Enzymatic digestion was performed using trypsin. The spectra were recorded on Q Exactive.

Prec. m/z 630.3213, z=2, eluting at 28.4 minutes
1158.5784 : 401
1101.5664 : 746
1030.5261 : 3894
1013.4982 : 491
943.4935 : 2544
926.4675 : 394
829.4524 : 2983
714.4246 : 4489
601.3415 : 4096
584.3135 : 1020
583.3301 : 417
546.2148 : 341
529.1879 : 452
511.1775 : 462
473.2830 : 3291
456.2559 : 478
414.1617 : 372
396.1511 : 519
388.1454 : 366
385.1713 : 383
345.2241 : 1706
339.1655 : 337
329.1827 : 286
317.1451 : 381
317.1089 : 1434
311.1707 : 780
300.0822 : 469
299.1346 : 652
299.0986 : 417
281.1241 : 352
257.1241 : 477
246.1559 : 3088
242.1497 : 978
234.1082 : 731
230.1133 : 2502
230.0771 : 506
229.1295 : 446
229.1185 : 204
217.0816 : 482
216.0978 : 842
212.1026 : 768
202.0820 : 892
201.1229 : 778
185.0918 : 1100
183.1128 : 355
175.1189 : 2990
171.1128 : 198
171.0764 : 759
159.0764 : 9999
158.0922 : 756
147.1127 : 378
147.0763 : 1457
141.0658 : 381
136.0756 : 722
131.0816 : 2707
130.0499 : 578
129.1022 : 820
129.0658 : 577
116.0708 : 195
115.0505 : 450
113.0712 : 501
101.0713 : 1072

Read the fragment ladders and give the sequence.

With m/z 630.3213 and charge 2+, the precursor has a neutral mass of 1258.628 Da.

The y ions, taken from the C-terminus, build up from water plus a proton (19.018):
y1 175.1189: +156.1011 = R
y2 246.1559: +71.0370 = A
y3 345.2241: +99.0682 = V
y4 473.2830: +128.0589 = Q
y5 601.3415: +128.0585 = Q
y6 714.4246: +113.0831 = L/I
y7 829.4524: +115.0278 = D
y8 943.4935: +114.0411 = N
y9 1030.5261: +87.0326 = S
y10 1101.5664: +71.0403 = A
y11 1158.5784: +57.0120 = G
Last y -> MH+ (whole peptide): 101.06 = T

b series (read from the N-terminus; start 1.007, a proton):
b2 159.0764: +158.0691 = a mass that would fit A + S, or G + T
b3 230.1133: +71.0369 = A
b4 317.1451: +87.0318 = S
b6 546.2148: +229.0697 = a mass that would fit D + N

The peptide comes out as TGASNDLQQVAR, calculated mass 1258.627 Da. Caveat: nothing in these steps tells L from I.

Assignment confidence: 0.99
Peak labels: 101.0713 (Q immonium) | 129.0658 (internal GA) | 131.0816 (a2) | 141.0658 (b2-H2O) | 158.0922 (y1-NH3) | 159.0764 (b2) | 171.1128 (internal VA) | 175.1189 (y1) | 201.1229 (internal DL-CO) | 202.0820 (internal SN) | 212.1026 (b3-H2O) | 216.0978 (internal GAS) | 229.1185 (internal DL) | 229.1295 (y2-NH3) | 230.0771 (internal ND) | 230.1133 (b3) | 242.1497 (internal LQ) | 246.1559 (y2) | 257.1241 (internal QQ) | 299.0986 (internal SND-H2O) | 299.1346 (b4-H2O) | 317.1089 (internal SND) | 317.1451 (b4) | 345.2241 (y3) | 388.1454 (internal ASND) | 414.1617 (b5-NH3) | 456.2559 (y4-NH3) | 473.2830 (y4) | 529.1879 (b6-NH3) | 546.2148 (b6) | 584.3135 (y5-NH3) | 601.3415 (y5) | 714.4246 (y6) | 829.4524 (y7) | 926.4675 (y8-NH3) | 943.4935 (y8) | 1013.4982 (y9-NH3) | 1030.5261 (y9) | 1101.5664 (y10) | 1158.5784 (y11)